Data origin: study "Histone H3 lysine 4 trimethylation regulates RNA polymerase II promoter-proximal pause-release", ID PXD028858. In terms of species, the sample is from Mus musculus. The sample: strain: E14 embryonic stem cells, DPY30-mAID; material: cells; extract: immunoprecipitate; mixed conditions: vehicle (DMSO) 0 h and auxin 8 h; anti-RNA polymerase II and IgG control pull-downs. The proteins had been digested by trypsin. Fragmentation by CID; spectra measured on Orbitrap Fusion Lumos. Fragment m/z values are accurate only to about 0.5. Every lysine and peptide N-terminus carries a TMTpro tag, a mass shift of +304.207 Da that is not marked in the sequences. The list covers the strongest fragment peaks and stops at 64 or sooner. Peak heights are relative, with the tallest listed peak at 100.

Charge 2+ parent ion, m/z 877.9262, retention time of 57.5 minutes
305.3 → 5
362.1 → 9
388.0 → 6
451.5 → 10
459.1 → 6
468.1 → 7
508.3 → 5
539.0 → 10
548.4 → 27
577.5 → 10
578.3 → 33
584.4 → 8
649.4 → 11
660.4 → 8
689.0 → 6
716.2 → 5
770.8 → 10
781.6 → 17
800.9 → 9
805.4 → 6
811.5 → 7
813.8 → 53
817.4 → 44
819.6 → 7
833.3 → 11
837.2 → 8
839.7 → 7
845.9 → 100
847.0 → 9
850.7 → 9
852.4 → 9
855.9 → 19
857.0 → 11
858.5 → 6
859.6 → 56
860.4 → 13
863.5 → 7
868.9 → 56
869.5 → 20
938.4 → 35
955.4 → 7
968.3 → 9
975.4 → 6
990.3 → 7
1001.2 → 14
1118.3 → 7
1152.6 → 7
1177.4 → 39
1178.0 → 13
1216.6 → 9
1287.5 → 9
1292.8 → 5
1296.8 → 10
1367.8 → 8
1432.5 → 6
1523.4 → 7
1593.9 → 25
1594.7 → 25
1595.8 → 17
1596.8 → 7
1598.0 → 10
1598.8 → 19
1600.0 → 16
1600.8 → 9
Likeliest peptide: GTDASSDTQEAVNR (confidence 0.99)
Modified residues: only the fixed ones; Precursor error: -1.4 ppm; Intensity explained: 28%; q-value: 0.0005; Source protein: DNA-directed RNA polymerase I subunit RPA34 (Polr1g, Q76KJ5); Location: 182-195; Residues the ladder does not order: S5-D7, Q9-E10, V12-R14
Ions assigned:
mz,ion
362.1,b1
388.0,y3
459.1,y4
578.3,b3
649.4,b4
716.2,y6
805.4,b6-H2O
817.4,y7
868.9,prec-H2O++
938.4,b7
1177.4,y11
1292.8,y12
1296.8,b10
1367.8,b11